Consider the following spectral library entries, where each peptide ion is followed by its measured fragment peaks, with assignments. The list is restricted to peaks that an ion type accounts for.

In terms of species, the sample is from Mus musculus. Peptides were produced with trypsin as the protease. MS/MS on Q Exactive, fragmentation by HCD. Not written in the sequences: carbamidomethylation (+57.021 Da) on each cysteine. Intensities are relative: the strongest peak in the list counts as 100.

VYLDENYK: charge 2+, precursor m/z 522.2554
84.045	11	imm E-H2O
84.081	26	imm K-NH3
86.097	94	imm L/I
87.056	12	imm N
88.040	10	imm D
102.055	17	imm E
129.102	29	y1-H2O
130.086	8	y1-NH3
136.076	100	imm Y
147.113	20	y1
216.098	8	internal EN-CO
235.144	72	a2
244.093	5	internal EN
249.160	7	internal YL-CO
263.139	28	b2
277.157	4	internal YL
310.177	9	y2
359.121	5	internal DEN
424.220	5	y3
553.263	10	y4
651.264	3	y5-NH3
668.290	18	y5
781.374	50	y6
944.436	14	y7
Reliability: near certain